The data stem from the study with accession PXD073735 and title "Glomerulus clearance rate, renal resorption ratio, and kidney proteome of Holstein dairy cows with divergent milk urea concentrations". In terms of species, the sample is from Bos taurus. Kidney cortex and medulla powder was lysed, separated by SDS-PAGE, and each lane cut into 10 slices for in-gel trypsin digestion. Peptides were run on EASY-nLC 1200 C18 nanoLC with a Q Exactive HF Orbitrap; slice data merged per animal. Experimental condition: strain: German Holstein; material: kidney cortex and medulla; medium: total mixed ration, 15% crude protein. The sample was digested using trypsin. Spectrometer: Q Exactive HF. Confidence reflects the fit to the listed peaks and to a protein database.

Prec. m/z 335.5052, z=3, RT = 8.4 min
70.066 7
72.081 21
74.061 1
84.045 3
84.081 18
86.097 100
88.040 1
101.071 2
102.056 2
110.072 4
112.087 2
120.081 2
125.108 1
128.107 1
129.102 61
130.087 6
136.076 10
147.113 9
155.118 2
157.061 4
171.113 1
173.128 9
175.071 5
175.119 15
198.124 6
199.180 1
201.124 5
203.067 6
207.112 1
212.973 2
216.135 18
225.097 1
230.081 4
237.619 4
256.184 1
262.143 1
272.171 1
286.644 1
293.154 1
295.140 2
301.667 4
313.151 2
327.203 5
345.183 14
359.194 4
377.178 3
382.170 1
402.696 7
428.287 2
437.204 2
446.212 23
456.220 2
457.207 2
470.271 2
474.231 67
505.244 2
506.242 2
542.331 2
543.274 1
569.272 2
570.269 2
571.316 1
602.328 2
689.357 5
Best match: LSDSKPSDR, high
Mods: none
Mass error: +0.3 ppm
Cleavages seen: 7 of 8
Measured neutral mass: 1003.494 Da
Cleavage: one end was not made by the enzyme
Fragment assignments: 175.119 y1, 377.178 y3, 474.231 y4, 237.619 y4++, 602.328 y5, 301.667 y5++, 689.357 y6, 345.183 y6++, 402.696 y7++, 446.212 y8++, 201.124 b2, 456.220 y4-H2O, 457.207 y4-NH3, 293.154 y5-NH3++, 437.204 y8-H2O++, 173.128 a2, 175.071 internal SD-CO, 198.124 internal SK-H2O, 203.067 internal SD, 216.135 internal SK, 70.066 immonium P, 84.081 immonium K-NH3, 86.097 immonium L/I, 88.040 immonium D, 112.087 immonium R-NH3